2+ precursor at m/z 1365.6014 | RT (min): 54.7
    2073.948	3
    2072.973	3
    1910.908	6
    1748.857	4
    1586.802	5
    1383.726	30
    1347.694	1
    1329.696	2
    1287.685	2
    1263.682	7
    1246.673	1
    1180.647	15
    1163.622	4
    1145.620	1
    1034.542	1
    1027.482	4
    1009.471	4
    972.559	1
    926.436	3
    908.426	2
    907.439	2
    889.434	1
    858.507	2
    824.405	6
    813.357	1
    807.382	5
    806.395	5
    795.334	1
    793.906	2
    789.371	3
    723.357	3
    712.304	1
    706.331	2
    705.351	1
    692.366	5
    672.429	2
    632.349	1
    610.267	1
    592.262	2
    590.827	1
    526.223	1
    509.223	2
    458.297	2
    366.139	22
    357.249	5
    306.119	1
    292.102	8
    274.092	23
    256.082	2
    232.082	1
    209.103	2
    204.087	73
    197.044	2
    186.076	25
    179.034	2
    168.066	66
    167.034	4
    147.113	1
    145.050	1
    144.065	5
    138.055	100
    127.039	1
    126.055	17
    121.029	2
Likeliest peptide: HAN(HexNAc3Hex4NeuAc1)WTLTPLK isolated at M+1
Probability: 0.90
Modified residues: an N-glycan of composition HexNAc3Hex4NeuAc1 on N3 | Monoisotopic mass: 2728.1849 Da | Cleavages seen: 7 of 9 | Observed mass: 2729.188 Da (M+1 peak) | Order taken from the database: H1-A2, P8-L9
Fragment matches: 138.055: HexNAc fragment, 144.065: HexNAc fragment, 147.113: y1, 168.066: HexNAc-2H2O, 186.076: HexNAc-H2O, 204.087: HexNAc, 209.103: b2, 274.092: NeuAc-H2O, 292.102: NeuAc, 306.119: b3-NH3, 357.249: y3, 366.139: HexHexNAc, 458.297: y4, 509.223: b4, 590.827: Y0++, 592.262: b5-H2O, 610.267: b5, 672.429: y6, 692.366: Y1++, 705.351: b6-H2O, 706.331: b6-NH3, 723.357: b6, 793.906: Y2++, 806.395: b7-H2O, 807.382: b7-NH3, 824.405: b7, 858.507: y7, 972.559: y8, 1034.542: b9, 1180.647: Y0, 1383.726: Y1, 1586.802: Y2, 1748.857: Y3, 1910.908: Y4, 2072.973: Y5

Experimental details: Digestion: trypsin. Instrument | Q Exactive.